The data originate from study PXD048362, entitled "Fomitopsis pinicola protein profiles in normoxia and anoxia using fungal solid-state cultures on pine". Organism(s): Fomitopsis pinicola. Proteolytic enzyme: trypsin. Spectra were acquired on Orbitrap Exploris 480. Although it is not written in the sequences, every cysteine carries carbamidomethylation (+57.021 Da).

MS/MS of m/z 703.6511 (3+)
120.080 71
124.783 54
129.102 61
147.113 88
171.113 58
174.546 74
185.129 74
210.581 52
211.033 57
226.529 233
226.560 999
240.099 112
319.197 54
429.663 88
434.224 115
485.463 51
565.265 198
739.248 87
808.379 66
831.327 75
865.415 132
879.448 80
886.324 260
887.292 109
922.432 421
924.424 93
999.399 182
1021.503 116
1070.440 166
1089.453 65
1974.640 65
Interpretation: EQDCSHFLAVGGGSVMDTAK (0.90)
Modified residues: only the fixed ones | Formula: C87H137N25O32S2 | Precursor error: +0.6 ppm | Explained intensity: 54% | Backbone bonds with an ion: 8 of 19 | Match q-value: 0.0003 | Residues whose order the peaks leave open: E1-A9, G13-V15, T18-A19
Assigned peaks:
147.11 y1
319.20 y3
434.22 y4
565.27 y5
808.38 y8
865.42 y9
922.43 y10
1021.50 y11
129.10 y1-H2O
240.10 b2-H2O
739.25 b6-H2O
886.32 b7-H2O
887.29 b7-NH3
999.40 b8-H2O
1070.44 b9-H2O
171.11 int AV
185.13 int LA
120.08 F immonium